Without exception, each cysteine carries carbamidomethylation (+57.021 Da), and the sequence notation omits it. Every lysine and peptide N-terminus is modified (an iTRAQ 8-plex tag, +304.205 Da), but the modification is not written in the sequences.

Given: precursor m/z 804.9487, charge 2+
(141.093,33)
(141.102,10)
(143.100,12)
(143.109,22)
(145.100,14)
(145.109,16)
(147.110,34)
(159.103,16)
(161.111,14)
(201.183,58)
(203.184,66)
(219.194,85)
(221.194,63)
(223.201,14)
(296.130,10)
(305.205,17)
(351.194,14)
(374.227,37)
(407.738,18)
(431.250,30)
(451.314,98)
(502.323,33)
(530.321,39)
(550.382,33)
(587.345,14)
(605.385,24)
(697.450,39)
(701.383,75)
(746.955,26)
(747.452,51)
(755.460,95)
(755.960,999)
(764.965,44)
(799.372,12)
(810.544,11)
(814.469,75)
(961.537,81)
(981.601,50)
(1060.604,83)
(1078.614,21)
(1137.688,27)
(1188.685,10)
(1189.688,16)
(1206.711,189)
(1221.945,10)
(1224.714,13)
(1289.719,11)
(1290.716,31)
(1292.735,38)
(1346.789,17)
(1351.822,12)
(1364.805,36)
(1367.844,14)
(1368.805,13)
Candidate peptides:
#1 S(ph)GVGNIFVK (confidence 99%)
Formula: C56[13C]14H118N17[15N]2O21P; Order taken from the database: G2-V3, G4-N5
Peak assignments: 755.960 = prec-H3PO4++, 451.314 = y1, 1060.604 = b8-H3PO4, 961.537 = b7-H3PO4, 701.383 = b5-H3PO4, 814.469 = b6-H3PO4, 981.601 = y6, 697.450 = y3, 530.321 = b3-H3PO4, 550.382 = y2, 431.250 = b2-H3PO4, 1137.688 = y8, 587.345 = b4-H3PO4, 799.372 = b5, 810.544 = y4

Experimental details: Sample from Phaeodactylum tricornutum. The mass spectrometer used for acquisition was LTQ Orbitrap Velos.